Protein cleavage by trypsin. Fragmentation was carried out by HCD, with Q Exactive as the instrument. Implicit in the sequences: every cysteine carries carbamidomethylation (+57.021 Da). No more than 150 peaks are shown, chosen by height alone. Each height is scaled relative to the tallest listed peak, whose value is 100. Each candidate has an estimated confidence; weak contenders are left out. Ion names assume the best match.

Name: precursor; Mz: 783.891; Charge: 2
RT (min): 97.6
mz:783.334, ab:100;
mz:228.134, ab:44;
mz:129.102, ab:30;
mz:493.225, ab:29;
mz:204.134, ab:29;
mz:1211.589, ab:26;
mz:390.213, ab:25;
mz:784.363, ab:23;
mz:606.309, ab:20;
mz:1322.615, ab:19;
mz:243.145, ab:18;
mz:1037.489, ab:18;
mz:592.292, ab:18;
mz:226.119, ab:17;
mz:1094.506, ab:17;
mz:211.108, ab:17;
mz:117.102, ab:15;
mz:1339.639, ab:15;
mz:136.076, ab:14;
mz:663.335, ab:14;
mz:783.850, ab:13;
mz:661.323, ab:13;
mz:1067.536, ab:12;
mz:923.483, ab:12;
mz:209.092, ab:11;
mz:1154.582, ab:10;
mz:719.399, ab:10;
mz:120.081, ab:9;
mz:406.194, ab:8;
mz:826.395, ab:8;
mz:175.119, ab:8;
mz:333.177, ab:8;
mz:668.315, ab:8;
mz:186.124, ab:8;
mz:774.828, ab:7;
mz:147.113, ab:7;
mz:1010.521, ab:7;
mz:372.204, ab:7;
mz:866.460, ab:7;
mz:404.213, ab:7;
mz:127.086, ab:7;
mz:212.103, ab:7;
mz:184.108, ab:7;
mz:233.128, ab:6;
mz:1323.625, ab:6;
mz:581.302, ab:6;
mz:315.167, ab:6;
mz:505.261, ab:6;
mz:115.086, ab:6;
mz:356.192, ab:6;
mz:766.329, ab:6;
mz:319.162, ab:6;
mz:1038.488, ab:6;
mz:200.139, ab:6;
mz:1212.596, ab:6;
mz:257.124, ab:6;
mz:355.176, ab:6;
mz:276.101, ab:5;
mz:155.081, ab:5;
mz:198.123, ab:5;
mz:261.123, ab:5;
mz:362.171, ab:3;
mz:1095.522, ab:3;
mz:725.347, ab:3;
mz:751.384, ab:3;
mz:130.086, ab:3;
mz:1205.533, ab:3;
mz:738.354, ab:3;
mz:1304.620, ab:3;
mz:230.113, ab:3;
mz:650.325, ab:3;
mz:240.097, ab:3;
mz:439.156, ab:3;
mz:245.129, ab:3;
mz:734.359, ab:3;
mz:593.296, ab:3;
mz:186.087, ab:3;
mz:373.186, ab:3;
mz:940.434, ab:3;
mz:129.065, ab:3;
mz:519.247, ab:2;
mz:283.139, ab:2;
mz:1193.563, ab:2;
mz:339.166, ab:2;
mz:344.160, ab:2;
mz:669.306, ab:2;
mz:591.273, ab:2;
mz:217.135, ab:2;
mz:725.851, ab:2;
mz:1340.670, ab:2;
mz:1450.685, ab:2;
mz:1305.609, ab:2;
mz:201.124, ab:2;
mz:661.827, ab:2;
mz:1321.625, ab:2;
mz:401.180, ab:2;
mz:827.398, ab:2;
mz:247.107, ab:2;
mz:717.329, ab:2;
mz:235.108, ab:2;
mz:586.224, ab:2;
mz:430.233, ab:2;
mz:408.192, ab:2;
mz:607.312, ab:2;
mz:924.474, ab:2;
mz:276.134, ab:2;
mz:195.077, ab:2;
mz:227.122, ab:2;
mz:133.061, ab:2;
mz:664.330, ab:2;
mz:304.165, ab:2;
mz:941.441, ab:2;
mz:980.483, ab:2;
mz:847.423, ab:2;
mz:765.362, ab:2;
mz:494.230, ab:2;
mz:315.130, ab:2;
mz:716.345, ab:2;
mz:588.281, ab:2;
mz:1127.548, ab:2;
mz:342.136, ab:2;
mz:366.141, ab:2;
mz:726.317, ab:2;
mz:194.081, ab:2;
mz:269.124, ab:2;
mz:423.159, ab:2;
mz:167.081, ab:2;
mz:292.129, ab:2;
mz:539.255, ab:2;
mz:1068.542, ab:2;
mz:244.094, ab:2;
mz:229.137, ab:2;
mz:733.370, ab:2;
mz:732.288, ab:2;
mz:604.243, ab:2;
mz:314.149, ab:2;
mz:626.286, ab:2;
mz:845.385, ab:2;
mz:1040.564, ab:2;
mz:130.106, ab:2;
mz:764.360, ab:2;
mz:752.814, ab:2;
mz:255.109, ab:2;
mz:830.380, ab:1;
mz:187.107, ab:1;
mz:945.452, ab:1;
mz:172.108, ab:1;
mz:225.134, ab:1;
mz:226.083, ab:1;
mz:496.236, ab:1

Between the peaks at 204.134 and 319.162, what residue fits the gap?
The two peaks differ by 115.028; this matches aspartate (D), residue mass 115.027.

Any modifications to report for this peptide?
No, none to report.

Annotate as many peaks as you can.
147.113 is y1, 204.134 is y2, 319.162 is y3, 406.194 is y4, 493.225 is y5, 606.309 is y6, 719.399 is y7, 866.460 is y8, 923.483 is y9, 1010.521 is y10, 1067.536 is y11, 1211.589 is y13, 1339.639 is y14, 734.359 is y15++, 228.134 is b2, 356.192 is b3, 129.102 is y1-H2O, 130.086 is y1-NH3, 186.124 is y2-H2O, 187.107 is y2-NH3, 1322.615 is y14-NH3, 661.323 is y14-H2O++, 1450.685 is y15-NH3, 725.347 is y15-H2O++, 211.108 is b2-NH3, 339.166 is b3-NH3, 539.255 is b6-H2O, 626.286 is b7-H2O, 830.380 is b9-H2O, 200.139 is a2, 186.087 is internal-QG, 201.124 is internal-LS, 257.124 is internal-QQ, 292.129 is internal-SGF, 401.180 is internal-QQGS, 120.081 is Imm-F, 130.106 is y1-H2O isotope, 229.137 is b2 isotope, 494.230 is y5 isotope, 607.312 is y6 isotope, 661.827 is y14-H2O++ isotope, 725.851 is y15-H2O++ isotope, 1068.542 is y11 isotope, 1212.596 is y13 isotope, 1323.625 is y14-NH3 isotope

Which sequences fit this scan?
1. VQQGSGSGFILSSDGK	99%